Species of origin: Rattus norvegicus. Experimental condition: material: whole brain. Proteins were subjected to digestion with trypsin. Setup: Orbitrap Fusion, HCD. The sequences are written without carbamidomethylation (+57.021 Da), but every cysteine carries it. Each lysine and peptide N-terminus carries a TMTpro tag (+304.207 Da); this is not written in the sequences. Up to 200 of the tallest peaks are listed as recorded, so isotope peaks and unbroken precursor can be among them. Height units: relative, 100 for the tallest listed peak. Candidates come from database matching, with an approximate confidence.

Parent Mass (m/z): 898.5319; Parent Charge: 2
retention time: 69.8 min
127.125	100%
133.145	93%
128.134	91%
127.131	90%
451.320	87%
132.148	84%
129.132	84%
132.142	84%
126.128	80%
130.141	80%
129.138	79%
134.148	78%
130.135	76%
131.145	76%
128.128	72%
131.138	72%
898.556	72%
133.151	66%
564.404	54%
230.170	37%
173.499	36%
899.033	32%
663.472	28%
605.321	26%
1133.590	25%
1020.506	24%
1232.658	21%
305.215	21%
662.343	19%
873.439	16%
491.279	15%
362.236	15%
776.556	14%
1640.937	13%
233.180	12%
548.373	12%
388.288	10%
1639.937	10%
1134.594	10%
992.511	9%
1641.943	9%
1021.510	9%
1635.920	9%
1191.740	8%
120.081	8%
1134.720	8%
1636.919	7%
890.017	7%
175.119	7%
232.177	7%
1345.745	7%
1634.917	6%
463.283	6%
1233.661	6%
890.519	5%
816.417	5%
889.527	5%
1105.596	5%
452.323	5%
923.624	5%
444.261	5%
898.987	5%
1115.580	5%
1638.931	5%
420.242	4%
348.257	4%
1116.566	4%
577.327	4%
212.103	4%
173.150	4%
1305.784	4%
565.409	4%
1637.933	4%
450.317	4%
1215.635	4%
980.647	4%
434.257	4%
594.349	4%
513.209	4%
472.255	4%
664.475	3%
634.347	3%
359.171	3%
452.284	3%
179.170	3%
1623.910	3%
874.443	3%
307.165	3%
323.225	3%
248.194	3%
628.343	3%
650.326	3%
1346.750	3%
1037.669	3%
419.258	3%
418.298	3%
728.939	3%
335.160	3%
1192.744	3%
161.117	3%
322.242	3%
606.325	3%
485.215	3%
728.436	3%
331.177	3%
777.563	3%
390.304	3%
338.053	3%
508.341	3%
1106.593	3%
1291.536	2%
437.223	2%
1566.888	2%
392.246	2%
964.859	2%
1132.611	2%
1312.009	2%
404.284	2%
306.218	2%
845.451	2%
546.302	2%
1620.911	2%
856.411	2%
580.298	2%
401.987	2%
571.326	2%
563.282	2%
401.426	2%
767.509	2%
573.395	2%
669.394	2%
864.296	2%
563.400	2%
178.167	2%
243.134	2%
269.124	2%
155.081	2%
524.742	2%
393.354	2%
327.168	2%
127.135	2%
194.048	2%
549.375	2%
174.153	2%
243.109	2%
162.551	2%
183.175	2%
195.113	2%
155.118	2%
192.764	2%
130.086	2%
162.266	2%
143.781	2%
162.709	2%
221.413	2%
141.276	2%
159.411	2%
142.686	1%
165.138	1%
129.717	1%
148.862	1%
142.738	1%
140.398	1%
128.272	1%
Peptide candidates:
1. GENGPGGFIVLK	99%
Elemental formula: C70[13C]14H136N16[15N]4O22
Precursor error: +0.2 ppm
Organism: Rattus norvegicus
Interpreted peaks:
mz,ion
451.320,y1
564.404,y2
663.472,y3
776.556,y4
923.624,y5
980.647,y6
1037.669,y7
1134.720,y8
1191.740,y9
1305.784,y10
362.236,b1
491.279,b2
605.321,b3
662.343,b4
816.417,b6
873.439,b7
1020.506,b8
1133.590,b9
1232.658,b10
1345.745,b11
856.411,b7-NH3
1115.580,b9-H2O
1116.566,b9-NH3
1215.635,b10-NH3
463.283,a2
577.327,a3
634.347,a4
992.511,a8
1105.596,a9
889.527,precursor-H2O++
890.017,precursor-NH3++
155.081,int GP
212.103,int GPG
269.124,int NGP
359.171,int PGGF
472.255,int PGGFI
571.326,int PGGFIV
120.081,imm(F)
305.215,whole tag
126.128,reporter
127.125,reporter
127.131,reporter
127.135,reporter
128.128,reporter
128.134,reporter
129.132,reporter
129.138,reporter
130.135,reporter
130.141,reporter
131.138,reporter
131.145,reporter
132.142,reporter
132.148,reporter
133.145,reporter
133.151,reporter
134.148,reporter
306.218,whole tag isotope
452.323,y1 isotope
565.409,y2 isotope
606.325,b3 isotope
664.475,y3 isotope
777.563,y4 isotope
874.443,b7 isotope
890.519,precursor-NH3++ isotope
1021.510,b8 isotope
1106.593,a9 isotope
1134.594,b9 isotope
1192.744,y9 isotope
1233.661,b10 isotope
1346.750,b11 isotope